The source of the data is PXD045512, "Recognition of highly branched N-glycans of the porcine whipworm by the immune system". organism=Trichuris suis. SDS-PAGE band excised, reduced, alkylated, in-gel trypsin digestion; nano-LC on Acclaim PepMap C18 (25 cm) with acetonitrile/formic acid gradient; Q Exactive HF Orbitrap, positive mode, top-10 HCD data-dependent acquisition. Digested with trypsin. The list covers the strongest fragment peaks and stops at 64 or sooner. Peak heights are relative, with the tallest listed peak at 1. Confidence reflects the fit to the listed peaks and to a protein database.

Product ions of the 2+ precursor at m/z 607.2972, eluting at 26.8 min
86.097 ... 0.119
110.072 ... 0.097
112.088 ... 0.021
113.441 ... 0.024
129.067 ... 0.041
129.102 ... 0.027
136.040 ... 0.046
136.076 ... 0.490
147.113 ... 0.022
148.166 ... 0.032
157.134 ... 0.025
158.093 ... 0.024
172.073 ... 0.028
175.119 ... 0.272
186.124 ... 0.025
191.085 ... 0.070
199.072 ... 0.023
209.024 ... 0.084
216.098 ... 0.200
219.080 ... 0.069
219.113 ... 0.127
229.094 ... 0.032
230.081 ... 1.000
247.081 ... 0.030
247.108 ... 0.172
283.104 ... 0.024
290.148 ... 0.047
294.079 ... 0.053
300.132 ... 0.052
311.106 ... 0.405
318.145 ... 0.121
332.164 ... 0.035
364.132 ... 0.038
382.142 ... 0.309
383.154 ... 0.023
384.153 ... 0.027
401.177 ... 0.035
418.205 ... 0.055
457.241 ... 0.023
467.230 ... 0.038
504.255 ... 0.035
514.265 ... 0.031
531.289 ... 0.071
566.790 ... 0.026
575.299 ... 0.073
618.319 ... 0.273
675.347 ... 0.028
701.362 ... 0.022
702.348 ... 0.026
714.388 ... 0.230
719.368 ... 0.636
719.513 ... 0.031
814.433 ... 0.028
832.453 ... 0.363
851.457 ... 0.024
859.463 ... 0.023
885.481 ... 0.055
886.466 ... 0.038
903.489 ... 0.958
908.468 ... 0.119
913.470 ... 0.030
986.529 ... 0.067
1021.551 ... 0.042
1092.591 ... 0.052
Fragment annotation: y1 +R (175.119); y2 +D (290.148); y3 +Q (418.205); y4 +L (531.289); y5 +S (618.319); y6 +T (719.368); y7 +L (832.453); y8 +A (903.489); b2 +YM(+15.99) (311.106); b3 +A (382.142); y1-17 (158.093); y3-17 (401.177); y4-17 (514.265); y6-18 (701.362); y6-17 (702.348); y8-18 (885.481); y8-17 (886.466); y9-64 (986.529); b2-64 (247.108); b3-64 (318.145); b3-18 (364.132); precursor-64^2 (575.299); internal M(+15.99)A-28 (191.085); internal M(+15.99)A (219.080); internal M(+15.99)AL (332.164); imm. L/I (86.097); imm. R-17 (112.088); imm. Y (136.076)
Match: YM(+15.99)ALTSLQDR
Reliability: 0.99
Close rivals: none in contention
Calculated monoisotopic mass: 1212.5809 Da
Precursor mass error: -0.8 ppm
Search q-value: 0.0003
Neutral mass: 1212.580 Da
Probable second peptide in the scan: TNVNGGAIAIGHPLGASGGR, charge 3, m/z 606.99; its peaks: b2 (216.098); y6 (504.255); y8 (714.388); y10 (908.468); y11 (1021.551); y12 (1092.591)